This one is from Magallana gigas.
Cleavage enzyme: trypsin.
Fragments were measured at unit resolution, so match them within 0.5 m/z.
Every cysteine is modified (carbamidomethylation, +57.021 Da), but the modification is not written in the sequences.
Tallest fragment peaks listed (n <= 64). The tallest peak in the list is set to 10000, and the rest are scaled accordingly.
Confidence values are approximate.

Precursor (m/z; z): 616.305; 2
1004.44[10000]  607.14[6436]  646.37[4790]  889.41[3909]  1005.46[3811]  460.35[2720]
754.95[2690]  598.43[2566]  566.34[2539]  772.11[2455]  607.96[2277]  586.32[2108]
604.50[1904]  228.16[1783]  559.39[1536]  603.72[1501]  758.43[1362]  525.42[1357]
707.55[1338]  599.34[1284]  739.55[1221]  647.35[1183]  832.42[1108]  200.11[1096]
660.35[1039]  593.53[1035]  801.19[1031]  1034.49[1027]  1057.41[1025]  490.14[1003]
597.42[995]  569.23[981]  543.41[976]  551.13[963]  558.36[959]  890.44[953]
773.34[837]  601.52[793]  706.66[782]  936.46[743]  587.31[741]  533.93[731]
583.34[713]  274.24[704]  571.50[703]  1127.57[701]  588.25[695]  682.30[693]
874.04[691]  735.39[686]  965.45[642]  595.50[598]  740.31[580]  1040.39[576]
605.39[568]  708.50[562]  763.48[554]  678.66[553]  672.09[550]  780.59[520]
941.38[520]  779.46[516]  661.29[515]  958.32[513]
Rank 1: NLDGWWWVR
Match probability: 0.99
Modifications: none
Chemical formula: C60H78N16O13
Calculated mass: 1230.5934 Da
Cleavages seen: 8 of 8
Observed mass: 1230.595 Da
Explained peaks: 274.24 is y2; 460.35 is y3; 646.37 is y4; 832.42 is y5; 889.41 is y6; 1004.44 is y7; 559.39 is y8 2+; 228.16 is b2; 586.32 is b5; 958.32 is b7; 1057.41 is b8; 569.23 is b5-NH3; 941.38 is b7-NH3; 1040.39 is b8-NH3; 200.11 is a2; 607.14 is prec-H2O 2+; 587.31 is b5 isotope; 647.35 is y4 isotope; 890.44 is y6 isotope; 1005.46 is y7 isotope